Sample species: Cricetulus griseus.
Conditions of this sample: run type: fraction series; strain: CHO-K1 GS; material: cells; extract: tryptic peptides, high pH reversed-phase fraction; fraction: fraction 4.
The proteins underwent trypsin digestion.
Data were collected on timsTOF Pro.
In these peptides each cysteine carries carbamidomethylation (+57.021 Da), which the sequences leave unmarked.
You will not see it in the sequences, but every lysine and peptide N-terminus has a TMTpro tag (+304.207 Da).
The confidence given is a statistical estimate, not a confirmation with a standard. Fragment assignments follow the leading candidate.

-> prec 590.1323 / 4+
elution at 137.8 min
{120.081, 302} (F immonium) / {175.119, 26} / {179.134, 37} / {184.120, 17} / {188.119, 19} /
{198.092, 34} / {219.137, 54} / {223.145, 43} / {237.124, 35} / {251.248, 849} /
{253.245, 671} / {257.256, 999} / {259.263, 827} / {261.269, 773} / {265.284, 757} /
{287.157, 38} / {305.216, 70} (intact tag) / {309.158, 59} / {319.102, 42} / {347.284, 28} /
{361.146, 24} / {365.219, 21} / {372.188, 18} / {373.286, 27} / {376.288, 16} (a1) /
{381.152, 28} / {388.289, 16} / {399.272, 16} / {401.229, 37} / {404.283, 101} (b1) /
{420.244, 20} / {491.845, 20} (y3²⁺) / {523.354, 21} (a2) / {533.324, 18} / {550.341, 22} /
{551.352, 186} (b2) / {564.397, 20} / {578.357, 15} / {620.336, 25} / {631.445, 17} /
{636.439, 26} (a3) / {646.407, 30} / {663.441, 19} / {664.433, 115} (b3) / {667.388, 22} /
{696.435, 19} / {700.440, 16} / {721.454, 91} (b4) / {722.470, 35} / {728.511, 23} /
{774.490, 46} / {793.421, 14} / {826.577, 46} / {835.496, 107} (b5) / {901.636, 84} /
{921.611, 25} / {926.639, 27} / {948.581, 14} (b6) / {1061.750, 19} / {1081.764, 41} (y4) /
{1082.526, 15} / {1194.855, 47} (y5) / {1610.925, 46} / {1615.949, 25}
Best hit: VFIGNLNTLVVKK (fairly high, 90%)
Modifications: only the fixed ones
Chemical formula: C92[13C]21H192N20[15N]6O26
Calculated mass: 2356.5028 Da
Precursor error: -1.1 ppm
Share of listed intensity explained: 16%
Bond coverage: 9 of 12
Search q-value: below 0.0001
Residues whose order the peaks leave open: N7-T8, V11-K13